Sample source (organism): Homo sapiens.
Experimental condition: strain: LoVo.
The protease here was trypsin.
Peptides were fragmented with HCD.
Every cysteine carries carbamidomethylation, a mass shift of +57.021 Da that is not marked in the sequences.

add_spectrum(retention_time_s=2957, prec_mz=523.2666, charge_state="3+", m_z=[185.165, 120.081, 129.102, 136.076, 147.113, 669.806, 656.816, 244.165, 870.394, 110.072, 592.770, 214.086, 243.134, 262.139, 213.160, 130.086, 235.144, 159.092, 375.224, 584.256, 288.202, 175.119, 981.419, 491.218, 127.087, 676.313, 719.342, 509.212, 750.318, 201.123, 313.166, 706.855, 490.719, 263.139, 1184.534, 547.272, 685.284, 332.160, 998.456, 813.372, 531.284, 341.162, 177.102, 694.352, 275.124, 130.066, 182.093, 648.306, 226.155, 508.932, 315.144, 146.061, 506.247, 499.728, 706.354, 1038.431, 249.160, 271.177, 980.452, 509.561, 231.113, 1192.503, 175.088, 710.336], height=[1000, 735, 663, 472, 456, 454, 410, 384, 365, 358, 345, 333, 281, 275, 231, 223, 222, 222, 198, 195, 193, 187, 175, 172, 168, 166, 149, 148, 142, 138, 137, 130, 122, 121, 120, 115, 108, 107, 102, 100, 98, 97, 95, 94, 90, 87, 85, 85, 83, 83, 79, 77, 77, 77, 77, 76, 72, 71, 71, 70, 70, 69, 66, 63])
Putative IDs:
* [+43.0058]-LVKWQGHEGDIDK | 99%
Calculated mass: 1566.7791 Da | Intensity explained: 42% | Cleavages seen: 11 of 12 | Protein's organism: Homo sapiens | Order taken from the database: G9-D10
Marked peaks: a1+ = 129.10, y1+ = 147.11, y11++ = 656.82, y8+ = 870.39, immonium H = 110.07, y10++ = 592.77, y2+ = 262.14, y1-NH3+ = 130.09, immonium W = 159.09, y3+ = 375.22, y10-NH3++ = 584.26, y9-NH3+ = 981.42, y9-NH3++ = 491.22, y6+ = 676.31, y12++ M+1 = 706.86, y9-H2O++ = 490.72, y10+ = 1184.53, y5+ = 547.27, y9+ = 998.46, y7+ = 813.37, y11-NH3++ = 648.31, WQ internal = 315.14, y9++ = 499.73, y12++ = 706.35, y9-H2O+ = 980.45